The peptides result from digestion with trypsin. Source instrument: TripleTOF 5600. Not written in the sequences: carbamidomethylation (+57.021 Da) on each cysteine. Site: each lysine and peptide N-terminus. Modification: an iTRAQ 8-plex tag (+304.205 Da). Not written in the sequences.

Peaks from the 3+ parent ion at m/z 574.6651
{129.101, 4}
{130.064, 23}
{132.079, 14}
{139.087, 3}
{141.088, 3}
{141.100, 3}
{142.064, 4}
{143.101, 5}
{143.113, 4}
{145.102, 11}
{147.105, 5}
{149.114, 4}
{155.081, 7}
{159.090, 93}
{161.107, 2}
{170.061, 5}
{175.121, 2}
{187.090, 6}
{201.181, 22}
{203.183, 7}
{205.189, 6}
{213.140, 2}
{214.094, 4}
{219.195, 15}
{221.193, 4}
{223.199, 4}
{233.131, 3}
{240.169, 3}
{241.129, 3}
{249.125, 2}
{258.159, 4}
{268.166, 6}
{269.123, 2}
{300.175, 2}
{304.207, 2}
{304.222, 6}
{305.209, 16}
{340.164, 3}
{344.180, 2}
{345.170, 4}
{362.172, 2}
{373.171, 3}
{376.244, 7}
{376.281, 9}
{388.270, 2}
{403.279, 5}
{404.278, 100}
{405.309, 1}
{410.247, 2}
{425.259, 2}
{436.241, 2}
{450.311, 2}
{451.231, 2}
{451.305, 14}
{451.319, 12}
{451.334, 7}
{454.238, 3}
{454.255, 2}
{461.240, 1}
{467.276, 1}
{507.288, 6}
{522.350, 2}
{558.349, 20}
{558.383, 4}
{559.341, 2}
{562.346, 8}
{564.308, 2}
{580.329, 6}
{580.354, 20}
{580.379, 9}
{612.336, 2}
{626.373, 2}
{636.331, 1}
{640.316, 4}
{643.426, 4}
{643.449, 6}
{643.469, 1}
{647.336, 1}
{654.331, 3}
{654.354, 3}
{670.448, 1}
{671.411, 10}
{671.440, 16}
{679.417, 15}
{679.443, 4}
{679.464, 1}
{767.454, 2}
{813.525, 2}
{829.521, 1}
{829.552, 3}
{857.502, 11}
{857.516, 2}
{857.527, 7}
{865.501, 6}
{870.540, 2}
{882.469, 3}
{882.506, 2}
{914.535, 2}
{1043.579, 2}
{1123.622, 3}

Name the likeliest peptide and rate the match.
1) VPGLWWVEK	near certain

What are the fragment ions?
155.081 = int. PG | 159.090 = imm. W | 268.166 = int. PGL | 305.209 = tag ion | 376.281 = a_1 | 404.278 = b_1 | 451.319 = y_1 | 454.238 = int. PGLW | 558.349 = b_3 | 562.346 = y_2-18 | 580.354 = y_2 | 640.316 = int. PGLWW | 671.440 = b_4 | 679.417 = y_3 | 829.521 = a_5 | 857.516 = b_5 | 865.501 = y_4 | 1043.579 = b_6

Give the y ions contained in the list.
y1, y2, y3 and y4.

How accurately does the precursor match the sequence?
Error -22.7 ppm vs. calculated m/z 574.6781.